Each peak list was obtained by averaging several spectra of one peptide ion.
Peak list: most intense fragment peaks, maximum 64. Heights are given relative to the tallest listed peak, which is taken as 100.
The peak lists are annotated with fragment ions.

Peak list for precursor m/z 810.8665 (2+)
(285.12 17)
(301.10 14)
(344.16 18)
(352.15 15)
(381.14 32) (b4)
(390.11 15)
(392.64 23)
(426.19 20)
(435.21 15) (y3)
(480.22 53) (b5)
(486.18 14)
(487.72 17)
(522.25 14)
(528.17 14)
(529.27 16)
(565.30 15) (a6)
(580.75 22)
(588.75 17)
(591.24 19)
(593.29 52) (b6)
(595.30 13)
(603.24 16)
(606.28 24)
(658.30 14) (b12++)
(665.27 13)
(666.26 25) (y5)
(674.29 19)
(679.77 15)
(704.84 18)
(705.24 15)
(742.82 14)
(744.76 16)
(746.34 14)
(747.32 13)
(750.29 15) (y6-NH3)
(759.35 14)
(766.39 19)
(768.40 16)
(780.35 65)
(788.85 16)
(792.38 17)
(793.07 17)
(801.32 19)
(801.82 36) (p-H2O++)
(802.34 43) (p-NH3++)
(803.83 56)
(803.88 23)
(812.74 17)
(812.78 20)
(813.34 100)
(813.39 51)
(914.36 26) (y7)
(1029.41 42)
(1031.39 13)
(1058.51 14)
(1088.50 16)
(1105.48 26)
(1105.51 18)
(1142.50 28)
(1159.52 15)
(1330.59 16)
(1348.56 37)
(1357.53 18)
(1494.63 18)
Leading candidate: HDGAVLNFTC(cam)AEMR, probability 0.99
Modified residues: carbamidomethylation on C10 | Molecular formula: C67H105N21O22S2 | Explained intensity: 22% | Bonds covered: 7 of 13 | Residues the ladder does not order: H1-A4, F8-T9, C10-A11, M13-R14

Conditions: Sample source (organism): Zea mays. Fragmented by CID.